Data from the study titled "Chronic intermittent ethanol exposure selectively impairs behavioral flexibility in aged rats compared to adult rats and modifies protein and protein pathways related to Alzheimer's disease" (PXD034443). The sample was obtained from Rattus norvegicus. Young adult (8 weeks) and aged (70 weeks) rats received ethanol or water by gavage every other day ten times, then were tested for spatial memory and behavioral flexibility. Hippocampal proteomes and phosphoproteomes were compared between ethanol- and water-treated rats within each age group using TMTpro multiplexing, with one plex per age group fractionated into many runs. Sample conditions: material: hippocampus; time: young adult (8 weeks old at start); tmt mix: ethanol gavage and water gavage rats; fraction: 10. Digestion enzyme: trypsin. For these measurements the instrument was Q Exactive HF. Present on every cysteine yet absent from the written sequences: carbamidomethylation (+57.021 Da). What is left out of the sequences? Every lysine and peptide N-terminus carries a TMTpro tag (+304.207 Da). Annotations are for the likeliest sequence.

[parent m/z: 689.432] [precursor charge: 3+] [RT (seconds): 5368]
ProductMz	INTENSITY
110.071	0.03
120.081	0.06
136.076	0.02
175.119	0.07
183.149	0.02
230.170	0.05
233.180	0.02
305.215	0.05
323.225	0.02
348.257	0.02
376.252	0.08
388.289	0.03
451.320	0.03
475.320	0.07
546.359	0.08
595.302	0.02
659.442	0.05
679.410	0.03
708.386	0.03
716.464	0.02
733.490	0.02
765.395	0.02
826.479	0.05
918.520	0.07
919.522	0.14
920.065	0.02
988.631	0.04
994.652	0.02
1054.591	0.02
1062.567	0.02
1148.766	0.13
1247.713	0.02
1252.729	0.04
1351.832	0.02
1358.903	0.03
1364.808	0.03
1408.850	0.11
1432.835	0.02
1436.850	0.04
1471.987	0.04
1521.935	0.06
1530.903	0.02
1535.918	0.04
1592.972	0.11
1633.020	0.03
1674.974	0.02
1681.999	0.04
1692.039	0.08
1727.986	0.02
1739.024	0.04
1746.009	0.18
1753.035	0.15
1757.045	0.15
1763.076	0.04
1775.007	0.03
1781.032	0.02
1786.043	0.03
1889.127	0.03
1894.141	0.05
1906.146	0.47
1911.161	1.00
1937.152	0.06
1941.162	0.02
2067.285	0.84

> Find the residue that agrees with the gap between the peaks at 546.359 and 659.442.
They sit 113.083 apart, and that matches leucine or isoleucine (L/I) (residue mass 113.084).

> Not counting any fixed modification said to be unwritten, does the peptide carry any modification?
No, none.

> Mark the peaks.
y1: 175.12
y4: 595.30
y5: 708.39
y7: 918.52
b1: 376.25
b2: 475.32
b3: 546.36
b4: 659.44
b5: 716.46
b6: 1148.77
b8: 1358.90
b9: 1471.99
a1: 348.26
Imm-F: 120.08
cleaved tag: 305.22

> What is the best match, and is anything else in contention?
AVALGKPILCLFR
Estimated confidence: 0.99

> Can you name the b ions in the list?
b1, b2, b3, b4, b5, b6, b8 and b9.

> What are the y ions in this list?
y1, y4, y5 and y7.